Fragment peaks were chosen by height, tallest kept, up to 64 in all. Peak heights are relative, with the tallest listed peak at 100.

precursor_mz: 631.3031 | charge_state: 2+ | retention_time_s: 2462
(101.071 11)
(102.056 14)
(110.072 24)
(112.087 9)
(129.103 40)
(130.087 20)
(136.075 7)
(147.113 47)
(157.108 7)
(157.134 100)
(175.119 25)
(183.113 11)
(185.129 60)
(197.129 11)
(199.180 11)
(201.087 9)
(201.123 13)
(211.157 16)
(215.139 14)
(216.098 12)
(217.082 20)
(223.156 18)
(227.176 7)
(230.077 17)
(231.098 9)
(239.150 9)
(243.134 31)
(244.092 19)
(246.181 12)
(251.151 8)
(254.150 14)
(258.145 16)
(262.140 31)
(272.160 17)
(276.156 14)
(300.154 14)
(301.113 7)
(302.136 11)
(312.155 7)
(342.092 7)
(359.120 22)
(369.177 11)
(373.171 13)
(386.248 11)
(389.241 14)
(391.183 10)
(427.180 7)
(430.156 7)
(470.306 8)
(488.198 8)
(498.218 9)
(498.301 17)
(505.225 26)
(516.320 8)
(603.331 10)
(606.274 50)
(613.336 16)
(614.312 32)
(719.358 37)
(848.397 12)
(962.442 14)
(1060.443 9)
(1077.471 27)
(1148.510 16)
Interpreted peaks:
| m/z | ion |
|---|---|
| 147.113 | y1+ +K |
| 262.140 | y2+ +D |
| 391.183 | y3+ +E |
| 505.225 | y4+ +N |
| 606.274 | y5+ +T |
| 719.358 | y6+ +L |
| 848.397 | y7+ +E |
| 962.442 | y8+ +N |
| 1077.471 | y9+ +D |
| 1148.510 | y10+ +A |
| 185.129 | b2+ +LA |
| 300.154 | b3+ +D |
| 129.103 | y1-H2O+ |
| 130.087 | y1-NH3+ |
| 373.171 | y3-H2O+ |
| 488.198 | y4-NH3+ |
| 1060.443 | y9-NH3+ |
| 157.134 | a2+ |
| 272.160 | a3+ |
| 197.129 | internal LT-H2O |
| 215.139 | internal LT |
| 216.098 | internal TN |
| 230.077 | internal DN |
| 243.134 | internal EL |
| 244.092 | internal NE |
| 301.113 | internal ADN |
| 359.120 | internal DNE |
| 430.156 | internal ADNE |
| 102.056 | imm. E |
Proposed sequence: LADNELTNEDK, 99%
Chemical formula: C51H84N14O23
Monoisotopic mass: 1260.5834 Da
Precursor mass error: +6.6 ppm
Explained intensity: 62%
Bond coverage: 10 of 10
Source protein: Ethanolamine-phosphate phospho-lyase homolog 1 (eppl-1, P91408)
Location: 200-210
Organism: Caenorhabditis elegans
Neutral mass: 1260.592 Da
Order taken from the database: none

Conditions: Species in the dataset: Caenorhabditis elegans and Homo sapiens. Proteins were digested with trypsin. Acquired on Q Exactive HF with HCD.